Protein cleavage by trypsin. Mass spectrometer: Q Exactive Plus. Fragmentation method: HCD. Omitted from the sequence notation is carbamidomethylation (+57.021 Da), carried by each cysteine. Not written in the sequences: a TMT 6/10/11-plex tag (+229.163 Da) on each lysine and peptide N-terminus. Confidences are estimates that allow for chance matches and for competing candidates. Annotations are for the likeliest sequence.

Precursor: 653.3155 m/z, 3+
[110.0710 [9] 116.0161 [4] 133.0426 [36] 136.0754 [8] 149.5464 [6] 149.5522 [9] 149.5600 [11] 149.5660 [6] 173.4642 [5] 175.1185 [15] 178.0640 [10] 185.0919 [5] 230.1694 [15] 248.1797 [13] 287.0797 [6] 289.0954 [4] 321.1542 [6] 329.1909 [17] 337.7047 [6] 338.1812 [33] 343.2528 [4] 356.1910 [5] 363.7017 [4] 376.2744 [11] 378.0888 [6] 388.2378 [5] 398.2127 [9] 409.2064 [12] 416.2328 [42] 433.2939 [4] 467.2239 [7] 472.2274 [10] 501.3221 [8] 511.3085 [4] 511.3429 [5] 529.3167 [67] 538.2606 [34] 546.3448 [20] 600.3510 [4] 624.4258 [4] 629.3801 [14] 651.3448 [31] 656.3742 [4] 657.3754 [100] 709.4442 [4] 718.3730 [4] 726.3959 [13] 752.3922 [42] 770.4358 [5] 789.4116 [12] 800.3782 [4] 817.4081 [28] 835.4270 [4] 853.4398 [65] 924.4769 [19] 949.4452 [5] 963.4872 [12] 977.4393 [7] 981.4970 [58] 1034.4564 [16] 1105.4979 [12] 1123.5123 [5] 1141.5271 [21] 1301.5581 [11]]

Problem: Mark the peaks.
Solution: b4 at 657.3754; b3 at 529.3167; y7 at 853.4398; y9 at 981.4970; y6 at 752.3922; b2 at 416.2328; Imm-C(cam) at 133.0426; y4 at 538.2606; y2 at 338.1812; y5 at 651.3448; b5 at 817.4081; y10 at 1141.5271; y8 at 924.4769; b7 at 1034.4564; y1 at 175.1185; cleaved tag at 230.1694; a4 at 629.3801; a5 at 789.4116; b8 at 1105.4979; y9-H2O at 963.4872; y11 at 1301.5581; Imm-Y at 136.0754; a3 at 501.3221; b6 at 977.4393; y3 at 467.2239; internal-CCG at 378.0888; y2-NH3 at 321.1542; a6 at 949.4452; y10-H2O at 1123.5123; a2 at 388.2378; b3-H2O at 511.3085; b5-NH3 at 800.3782; internal-QC at 289.0954; y7-H2O at 835.4270

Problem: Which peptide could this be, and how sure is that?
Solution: GELQCCGATTLAEYR
Certainty: 0.99

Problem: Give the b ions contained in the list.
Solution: b2, b3, b4, b5, b6, b7 and b8.